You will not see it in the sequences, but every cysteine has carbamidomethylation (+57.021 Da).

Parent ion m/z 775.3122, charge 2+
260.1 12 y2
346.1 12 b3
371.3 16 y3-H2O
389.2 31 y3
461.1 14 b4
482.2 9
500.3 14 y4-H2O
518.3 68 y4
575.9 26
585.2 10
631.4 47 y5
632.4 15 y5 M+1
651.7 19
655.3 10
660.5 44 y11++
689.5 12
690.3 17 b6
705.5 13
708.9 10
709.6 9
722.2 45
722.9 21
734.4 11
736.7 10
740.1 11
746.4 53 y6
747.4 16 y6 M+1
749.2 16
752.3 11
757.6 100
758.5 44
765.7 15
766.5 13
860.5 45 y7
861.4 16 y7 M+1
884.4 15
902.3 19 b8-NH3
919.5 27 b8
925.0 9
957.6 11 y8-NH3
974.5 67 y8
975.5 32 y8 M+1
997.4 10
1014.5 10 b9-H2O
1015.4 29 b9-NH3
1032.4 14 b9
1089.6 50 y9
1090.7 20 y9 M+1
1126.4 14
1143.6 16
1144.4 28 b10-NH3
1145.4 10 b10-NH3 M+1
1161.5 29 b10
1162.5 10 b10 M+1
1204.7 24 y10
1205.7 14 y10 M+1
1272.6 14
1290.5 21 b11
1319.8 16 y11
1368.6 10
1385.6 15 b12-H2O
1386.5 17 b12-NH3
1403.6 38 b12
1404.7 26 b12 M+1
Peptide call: DDDDDNNDLEELK - 99%
Modifications: none
Mass error: +2.3 ppm
Share of listed intensity explained: 65%
Bond coverage: 11 of 12
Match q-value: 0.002
Taxon: Homo sapiens
Measured neutral mass: 1548.610 Da
Specificity: one end was not made by the enzyme
Order not shown by the fragments: none

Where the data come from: Organism(s): Homo sapiens. Sample details: strain: HEK293 (protein source); material: recombinant deubiquitinated TOP2B protein, gel band; treatment: ERK2 kinase; method: nano C18 LC-MS/MS, LTQ-Orbitrap Velos Pro, CID top-10. Digested with trypsin. Fragmentation: CID. Fragment tolerance: 0.5 m/z.